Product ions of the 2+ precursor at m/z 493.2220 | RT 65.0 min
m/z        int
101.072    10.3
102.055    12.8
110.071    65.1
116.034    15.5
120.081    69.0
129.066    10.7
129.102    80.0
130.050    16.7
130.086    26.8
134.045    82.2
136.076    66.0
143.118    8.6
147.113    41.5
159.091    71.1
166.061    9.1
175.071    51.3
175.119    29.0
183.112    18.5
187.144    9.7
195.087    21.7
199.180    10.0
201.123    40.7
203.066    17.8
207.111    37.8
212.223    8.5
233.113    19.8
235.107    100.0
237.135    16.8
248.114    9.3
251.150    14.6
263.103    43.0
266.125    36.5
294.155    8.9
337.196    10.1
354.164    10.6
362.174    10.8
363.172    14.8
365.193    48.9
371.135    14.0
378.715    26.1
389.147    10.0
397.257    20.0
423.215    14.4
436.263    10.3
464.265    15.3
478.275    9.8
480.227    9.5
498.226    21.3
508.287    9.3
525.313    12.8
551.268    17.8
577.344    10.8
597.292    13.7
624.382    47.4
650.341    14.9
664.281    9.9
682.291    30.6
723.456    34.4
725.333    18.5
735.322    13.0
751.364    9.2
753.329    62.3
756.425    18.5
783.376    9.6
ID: DSWVHGAVD
Match probability: 0.99
Modifications: none
Molecular formula: C43H60N12O15
Theoretical neutral mass: 984.4301 Da
Precursor error: -0.7 ppm
Share of listed intensity explained: 38%
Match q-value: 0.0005
Species: Mus musculus
Order not fixed by the main ion series: D1-S2, H5-G6
Fragment annotation: H immonium 110.071, y1-H2O 116.034, y1 134.045, W immonium 159.091, a2 175.071, b2 203.066, y2 233.113, int HGA 266.125, int VHG 294.155, int VHGA 365.193, b3-H2O 371.135, b3 389.147, int WVH 423.215, y5 498.226, y6 597.292, b6-H2O 664.281, b6 682.291, a7 725.333, b7-H2O 735.322, b7 753.329, y7 783.376

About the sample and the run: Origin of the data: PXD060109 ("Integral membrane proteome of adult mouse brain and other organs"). The sample under study is from Mus musculus. Sample conditions: genotype: wild type; material: intestine; extract: integral membrane fraction (carbonate-extracted); time: adult. Digestion enzyme: trypsin.